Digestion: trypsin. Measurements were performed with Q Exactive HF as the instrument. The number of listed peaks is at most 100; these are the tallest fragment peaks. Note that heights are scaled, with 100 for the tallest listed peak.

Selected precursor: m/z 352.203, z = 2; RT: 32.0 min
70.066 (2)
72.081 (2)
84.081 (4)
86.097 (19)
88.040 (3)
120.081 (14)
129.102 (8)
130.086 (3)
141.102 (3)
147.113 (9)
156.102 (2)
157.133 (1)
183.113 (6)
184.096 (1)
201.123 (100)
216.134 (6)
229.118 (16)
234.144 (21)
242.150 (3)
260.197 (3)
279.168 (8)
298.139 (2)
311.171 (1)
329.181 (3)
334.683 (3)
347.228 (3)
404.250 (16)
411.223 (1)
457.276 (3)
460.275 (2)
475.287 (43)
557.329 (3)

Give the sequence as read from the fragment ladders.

Given a precursor m/z of 352.203 and a charge of 2+, the neutral mass equals 702.391 Da.

Reading the y ions from the C-terminus, with water plus a proton (19.018) as the start:
y1 147.113: +128.095 = K
y2 234.144: +87.031 = S
y3 347.228: +113.084 = L/I
y4 404.250: +57.022 = G
y5 475.287: +71.037 = A
Taking the last y ion from MH+ leaves 228.11 = perhaps D + L/I, or E + V, or M + P (order unknown)

What the steps support is {228.11}AGLSK; they leave the rest open. L = Leu or Ile.

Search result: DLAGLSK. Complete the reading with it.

The gap of 228.11 is DL, calculated 228.111.
The whole peptide comes to 702.391 Da, against 702.391 measured.

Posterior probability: 0.90
Alternative assignments: DIAGISK 0.05
Peak assignments (top candidate):
  84.081 imm(K-NH3)
  86.097 imm(L/I)
  88.040 a1
  129.102 y1-H2O
  130.086 y1-NH3
  147.113 y1
  201.123 a2
  216.134 y2-H2O
  229.118 b2
  234.144 y2
  242.150 internal LAG
  329.181 internal AGLS
  347.228 y3
  404.250 y4
  457.276 y5-H2O
  475.287 y5